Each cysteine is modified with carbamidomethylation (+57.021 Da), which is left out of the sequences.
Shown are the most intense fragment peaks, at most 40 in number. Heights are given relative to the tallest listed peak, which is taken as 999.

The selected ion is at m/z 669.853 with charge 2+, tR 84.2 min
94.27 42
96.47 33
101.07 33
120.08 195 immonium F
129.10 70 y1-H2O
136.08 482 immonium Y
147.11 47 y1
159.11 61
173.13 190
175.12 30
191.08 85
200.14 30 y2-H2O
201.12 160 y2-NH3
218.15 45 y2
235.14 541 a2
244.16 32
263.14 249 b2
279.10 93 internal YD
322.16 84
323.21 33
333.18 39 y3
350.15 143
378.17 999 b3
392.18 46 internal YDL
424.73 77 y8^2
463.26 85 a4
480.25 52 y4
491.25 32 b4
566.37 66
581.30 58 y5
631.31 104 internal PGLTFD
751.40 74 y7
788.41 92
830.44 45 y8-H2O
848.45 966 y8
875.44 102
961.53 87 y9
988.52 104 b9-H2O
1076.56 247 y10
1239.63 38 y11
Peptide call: VYDLPGLTFDAK - very strong
PTMs: none
Elemental formula: C63H95N13O19
Calculated monoisotopic mass: 1337.6867 Da
Matched intensity: 83%
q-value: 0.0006
Source protein: Carboxypeptidase (WBGene00090070, A0A2A6BFV7)
Residues: 571-582
Species: Pristionchus pacificus
Measured neutral mass: 1337.691 Da
Residues the ladder does not order: G6-L7

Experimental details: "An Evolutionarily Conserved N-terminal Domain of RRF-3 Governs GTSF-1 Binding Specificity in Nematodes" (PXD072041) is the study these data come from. Organisms in this study: Caenorhabditis briggsae and Pristionchus pacificus. Recorded for this sample: material: whole animals (gravid adults); genotype: wild type; treatment: IgG control (rabbit IgG); time: adult; extract: immunoprecipitation. Protein cleavage by trypsin. Fragmentation was carried out by HCD, with Q Exactive Plus as the instrument.